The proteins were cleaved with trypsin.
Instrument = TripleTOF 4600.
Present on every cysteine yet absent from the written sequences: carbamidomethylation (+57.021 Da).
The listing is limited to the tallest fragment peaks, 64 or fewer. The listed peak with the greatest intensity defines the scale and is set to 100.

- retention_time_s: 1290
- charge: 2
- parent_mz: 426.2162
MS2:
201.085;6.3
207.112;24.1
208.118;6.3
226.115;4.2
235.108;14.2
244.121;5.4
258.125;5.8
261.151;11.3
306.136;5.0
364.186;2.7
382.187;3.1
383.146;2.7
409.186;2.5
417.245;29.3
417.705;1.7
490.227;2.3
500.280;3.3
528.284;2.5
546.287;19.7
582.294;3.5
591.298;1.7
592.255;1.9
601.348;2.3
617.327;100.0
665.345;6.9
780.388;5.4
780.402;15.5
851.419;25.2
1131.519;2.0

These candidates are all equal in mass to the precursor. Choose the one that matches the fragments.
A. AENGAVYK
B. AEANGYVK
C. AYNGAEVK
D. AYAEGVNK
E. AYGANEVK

Chosen: D (AYAEGVNK).

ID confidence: 0.99
Peak labels:
417.25 → y4
546.29 → y5
617.33 → y6
780.39 → y7
235.11 → b2
382.19 → y7-NH3²⁺
207.11 → a2
417.71 → precursor-NH3²⁺
851.42 → precursor
201.09 → int. AE
208.12 → a2 iso1